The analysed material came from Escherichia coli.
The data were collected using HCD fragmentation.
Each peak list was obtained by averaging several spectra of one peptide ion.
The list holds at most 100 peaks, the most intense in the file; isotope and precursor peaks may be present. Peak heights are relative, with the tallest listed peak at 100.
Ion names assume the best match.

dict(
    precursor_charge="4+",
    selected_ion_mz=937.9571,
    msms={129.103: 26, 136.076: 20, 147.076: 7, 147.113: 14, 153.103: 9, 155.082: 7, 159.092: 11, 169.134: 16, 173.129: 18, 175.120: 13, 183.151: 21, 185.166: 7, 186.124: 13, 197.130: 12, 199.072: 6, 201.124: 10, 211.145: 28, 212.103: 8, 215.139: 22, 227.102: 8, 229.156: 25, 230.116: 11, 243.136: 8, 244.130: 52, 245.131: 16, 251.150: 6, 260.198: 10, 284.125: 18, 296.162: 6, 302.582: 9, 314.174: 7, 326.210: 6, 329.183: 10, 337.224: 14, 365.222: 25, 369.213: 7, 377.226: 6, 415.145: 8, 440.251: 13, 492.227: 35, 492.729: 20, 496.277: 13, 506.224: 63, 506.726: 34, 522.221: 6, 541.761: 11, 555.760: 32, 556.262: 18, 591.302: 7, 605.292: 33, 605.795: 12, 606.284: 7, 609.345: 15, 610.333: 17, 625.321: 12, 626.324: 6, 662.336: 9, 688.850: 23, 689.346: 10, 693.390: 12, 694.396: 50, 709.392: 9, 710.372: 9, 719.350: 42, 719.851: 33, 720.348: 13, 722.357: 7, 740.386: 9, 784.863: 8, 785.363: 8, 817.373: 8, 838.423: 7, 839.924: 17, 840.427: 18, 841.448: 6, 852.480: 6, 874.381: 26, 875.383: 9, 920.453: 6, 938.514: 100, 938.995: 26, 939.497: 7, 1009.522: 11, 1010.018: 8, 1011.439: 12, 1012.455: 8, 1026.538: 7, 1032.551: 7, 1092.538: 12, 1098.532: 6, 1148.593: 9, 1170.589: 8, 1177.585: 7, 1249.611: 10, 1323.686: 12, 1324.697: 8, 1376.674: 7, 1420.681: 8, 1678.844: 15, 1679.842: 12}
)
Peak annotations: 129.103 y1-18 | 136.076 immonium Y | 147.113 y1 | 199.072 b2 | 260.198 y2 | 284.125 int. EPG | 506.224 b10^2+ | 506.726 b10^2+ M+1 | 555.760 b11^2+ | 556.262 b11^2+ M+1 | 605.292 b12^2+ | 605.795 b12^2+ M+1 | 710.372 y12-18^2+ | 719.350 b14^2+ | 719.851 b14^2+ M+1 | 720.348 b14^2+ M+2 | 722.357 int. PKGYEF | 784.863 b15^2+ | 785.363 b15^2+ M+1 | 817.373 b8 | 839.924 y15^2+ | 840.427 y15^2+ M+1 | 874.381 b9 | 875.383 b9 M+1 | 1009.522 y18^2+ | 1010.018 y18^2+ M+1 | 1011.439 b10 | 1012.455 b10 M+1 | 1098.532 y9 | 1323.686 y11 | 1324.697 y11 M+1 | 1420.681 b14-17 | 1678.844 y15 | 1679.842 y15 M+1
Putative IDs:
  Q[Gln->pyro-Glu]SGGRGQYGHVVIDMYPLEPGSNPKGYEFINDIK (high, 90%)
PTMs: cyclisation to pyroglutamate on Q1
Chemical formula: C168H250N44O52S
Matched intensity: 38%
Protein: Elongation factor G (fusA, P0A6M8)
Protein positions: 508-541